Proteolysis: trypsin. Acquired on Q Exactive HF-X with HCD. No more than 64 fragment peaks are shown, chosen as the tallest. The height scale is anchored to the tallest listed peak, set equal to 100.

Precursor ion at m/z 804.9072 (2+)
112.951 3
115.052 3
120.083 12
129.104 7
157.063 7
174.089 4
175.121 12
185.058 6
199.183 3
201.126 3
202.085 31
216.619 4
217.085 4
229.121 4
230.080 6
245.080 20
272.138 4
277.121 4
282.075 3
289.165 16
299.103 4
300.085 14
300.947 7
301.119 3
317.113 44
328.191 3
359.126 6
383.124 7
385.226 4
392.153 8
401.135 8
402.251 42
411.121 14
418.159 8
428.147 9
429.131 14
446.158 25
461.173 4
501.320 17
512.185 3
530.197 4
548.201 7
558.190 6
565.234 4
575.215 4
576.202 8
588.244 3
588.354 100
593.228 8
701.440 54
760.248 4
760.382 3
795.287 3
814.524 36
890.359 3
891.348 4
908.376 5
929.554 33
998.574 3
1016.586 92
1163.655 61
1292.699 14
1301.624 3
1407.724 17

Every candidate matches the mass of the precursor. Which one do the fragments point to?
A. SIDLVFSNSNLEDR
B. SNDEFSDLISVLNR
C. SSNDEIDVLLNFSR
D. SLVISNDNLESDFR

Answer: B
Looking at matched b and y ions, we get 2 for A, 18 for B, 1 for C and 2 for D.

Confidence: secure, 99%
Peak labels: immonium F at 120.083; a2 at 174.089; y1 at 175.121; b2-NH3 at 185.058; IS internal at 201.126; b2 at 202.085; DE-CO internal at 217.085; DL internal at 229.121; ND internal at 230.080; DE internal at 245.080; y2-NH3 at 272.138; EF internal at 277.121; y2 at 289.165; b3-H2O at 299.103; b3-NH3 at 300.085; b3 at 317.113; NDE internal at 359.126; y3-NH3 at 385.226; DEF internal at 392.153; y3 at 402.251; b4-H2O at 428.147; b4-NH3 at 429.131; b4 at 446.158; y4 at 501.320; a5 at 565.234; b5-H2O at 575.215; b5-NH3 at 576.202; y5 at 588.354; b5 at 593.228; y6 at 701.440; b7 at 795.287; y7 at 814.524; b8-H2O at 890.359; b8-NH3 at 891.348; b8 at 908.376; y8 at 929.554; y9-H2O at 998.574; y9 at 1016.586; y10 at 1163.655; y11 at 1292.699; y12 at 1407.724